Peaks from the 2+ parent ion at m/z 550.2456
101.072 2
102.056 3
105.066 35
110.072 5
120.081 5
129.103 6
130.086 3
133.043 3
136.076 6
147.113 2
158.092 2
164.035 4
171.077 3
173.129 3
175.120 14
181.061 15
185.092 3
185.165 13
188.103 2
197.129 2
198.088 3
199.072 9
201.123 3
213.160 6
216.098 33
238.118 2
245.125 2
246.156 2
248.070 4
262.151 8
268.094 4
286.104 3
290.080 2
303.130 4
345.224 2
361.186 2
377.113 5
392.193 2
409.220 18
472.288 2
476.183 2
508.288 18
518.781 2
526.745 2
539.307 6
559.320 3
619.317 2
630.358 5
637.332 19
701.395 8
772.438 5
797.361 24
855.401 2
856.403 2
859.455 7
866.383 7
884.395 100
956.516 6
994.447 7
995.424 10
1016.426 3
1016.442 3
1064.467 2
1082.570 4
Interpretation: SQSC[Carbamidomethyl]EVFSR (firm)
Mods: carbamidomethylation on C4 | Chemical formula: C44H70N14O17S | Share of listed intensity explained: 64% | Bonds covered: 7 of 8 | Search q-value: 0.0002
Identified fragments:
mz,ion
884.395,y7
216.098,b2
797.361,y6
637.332,y5
508.288,y4
409.220,y3
175.120,y1
995.424,y8-17
199.072,b2-17
262.151,y2
994.447,y8-18
866.383,y7-18
120.081,immonium F
377.113,int SC[Carbamidomethyl]E
303.130,b3
248.070,int SC[Carbamidomethyl]
286.104,b3-17
102.056,immonium E
133.043,immonium C(cam)
198.088,b2-18
245.125,y2-17
101.072,immonium Q
188.103,a2
619.317,y5-18
158.092,y1-17
392.193,y3-17
476.183,int SC[Carbamidomethyl]EV
290.080,int C[Carbamidomethyl]E

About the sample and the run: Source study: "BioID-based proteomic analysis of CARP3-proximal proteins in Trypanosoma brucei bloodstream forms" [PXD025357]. The sample was obtained from Trypanosoma brucei. Sample conditions: material: cells; time: bloodstream form. Proteolysis was carried out with trypsin. The instrument used was Q Exactive. Note that fragments of known charge are reported as if singly charged.